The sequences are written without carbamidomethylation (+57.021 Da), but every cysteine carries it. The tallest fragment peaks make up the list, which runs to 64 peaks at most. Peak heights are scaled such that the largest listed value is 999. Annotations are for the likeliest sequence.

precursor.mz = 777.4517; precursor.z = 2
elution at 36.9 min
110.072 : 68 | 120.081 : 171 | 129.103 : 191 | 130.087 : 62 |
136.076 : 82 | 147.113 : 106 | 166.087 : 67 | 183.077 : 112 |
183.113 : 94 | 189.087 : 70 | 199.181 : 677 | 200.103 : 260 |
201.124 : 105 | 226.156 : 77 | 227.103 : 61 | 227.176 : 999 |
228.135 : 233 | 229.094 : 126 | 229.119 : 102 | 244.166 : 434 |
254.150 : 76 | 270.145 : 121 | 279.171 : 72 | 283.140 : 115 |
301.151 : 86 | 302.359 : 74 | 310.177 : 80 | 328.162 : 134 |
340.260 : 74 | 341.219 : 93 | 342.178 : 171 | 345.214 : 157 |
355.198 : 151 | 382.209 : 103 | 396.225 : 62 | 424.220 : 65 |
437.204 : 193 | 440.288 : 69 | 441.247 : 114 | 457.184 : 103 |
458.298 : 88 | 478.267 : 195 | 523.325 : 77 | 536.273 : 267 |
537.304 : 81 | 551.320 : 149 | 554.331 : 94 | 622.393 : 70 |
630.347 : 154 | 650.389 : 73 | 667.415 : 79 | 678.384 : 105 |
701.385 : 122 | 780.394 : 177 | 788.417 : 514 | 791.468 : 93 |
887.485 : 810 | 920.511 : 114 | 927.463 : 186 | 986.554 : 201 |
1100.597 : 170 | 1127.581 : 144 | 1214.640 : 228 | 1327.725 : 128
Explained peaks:
* 129.10 = y1-H2O
* 130.09 = y1-NH3
* 147.11 = y1
* 199.18 = a2
* 201.12 = internal-DL-CO
* 226.16 = y2-H2O
* 227.18 = b2
* 228.14 = internal-LN
* 229.09 = internal-NN
* 229.12 = internal-DL
* 244.17 = y2
* 328.16 = internal-NNV
* 340.26 = b3
* 341.22 = internal-LLN
* 342.18 = internal-LNN
* 345.21 = y3
* 440.29 = y4-H2O
* 441.25 = internal-LNNV
* 458.30 = y4
* 551.32 = b5-NH3
* 630.35 = y6
* 650.39 = b6-NH3
* 667.42 = b6
* 701.39 = y7
* 788.42 = y8
* 887.49 = y9
* 986.55 = y10
* 1100.60 = y11
* 1214.64 = y12
* 1327.73 = y13
ID: ILLNNVVSAGDLTPK (99%)
PTMs: none
Theoretical neutral mass: 1552.8825 Da
Error: +4.1 ppm
Explained intensity: 63%
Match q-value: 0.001
Residues the ladder does not order: G10-D11

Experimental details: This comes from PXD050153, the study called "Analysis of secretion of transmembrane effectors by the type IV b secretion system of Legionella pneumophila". organism=Legionella pneumophila. Protease for the digest: trypsin. MS instrument: Q Exactive | fragmentation: HCD.